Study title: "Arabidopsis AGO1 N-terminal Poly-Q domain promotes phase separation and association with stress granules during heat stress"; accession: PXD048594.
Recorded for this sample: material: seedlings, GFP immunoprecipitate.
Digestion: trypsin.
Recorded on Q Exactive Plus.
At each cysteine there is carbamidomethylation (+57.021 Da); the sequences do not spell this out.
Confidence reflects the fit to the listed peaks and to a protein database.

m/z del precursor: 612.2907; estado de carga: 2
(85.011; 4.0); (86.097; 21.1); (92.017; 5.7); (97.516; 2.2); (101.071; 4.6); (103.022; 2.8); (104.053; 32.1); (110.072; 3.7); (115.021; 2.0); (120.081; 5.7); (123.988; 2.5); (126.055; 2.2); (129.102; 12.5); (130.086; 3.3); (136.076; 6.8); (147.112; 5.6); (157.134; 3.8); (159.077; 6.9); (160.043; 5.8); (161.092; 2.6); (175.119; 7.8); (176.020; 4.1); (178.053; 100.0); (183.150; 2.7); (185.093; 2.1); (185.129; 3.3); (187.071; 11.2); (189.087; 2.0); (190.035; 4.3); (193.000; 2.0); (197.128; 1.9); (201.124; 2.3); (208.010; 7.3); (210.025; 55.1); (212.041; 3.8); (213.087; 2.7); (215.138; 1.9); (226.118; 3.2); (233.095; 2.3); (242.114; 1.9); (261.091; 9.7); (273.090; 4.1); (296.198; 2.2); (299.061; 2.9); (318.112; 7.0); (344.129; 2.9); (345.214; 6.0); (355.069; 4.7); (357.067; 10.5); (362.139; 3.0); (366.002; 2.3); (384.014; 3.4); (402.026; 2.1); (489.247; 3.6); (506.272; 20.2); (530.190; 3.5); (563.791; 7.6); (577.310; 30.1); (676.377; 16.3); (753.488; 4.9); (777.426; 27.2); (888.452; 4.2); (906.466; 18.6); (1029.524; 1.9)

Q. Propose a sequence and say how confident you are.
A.
  DAMETVAPYAR (confidence 0.99)

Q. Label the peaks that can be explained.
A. 104.053 imm. M, 136.076 imm. Y, 159.077 a2, 175.119 y1, 187.071 b2, 318.112 b3, 344.129 MET-H2O internal, 362.139 MET internal, 489.247 y4-NH3, 506.272 y4, 530.190 b5-H2O, 577.310 y5, 676.377 y6, 777.426 y7, 888.452 y8-H2O, 906.466 y8

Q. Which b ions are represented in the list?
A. b2 and b3.

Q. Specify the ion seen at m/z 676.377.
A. The ion y6 gives the peak at m/z 676.377; it corresponds to the last 6 residues (VAPYAR), charge 1+.

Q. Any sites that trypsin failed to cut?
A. Count: 0.

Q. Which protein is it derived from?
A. Peroxygenase 2 (PXG2, Q9FLN9), residues 10 to 20.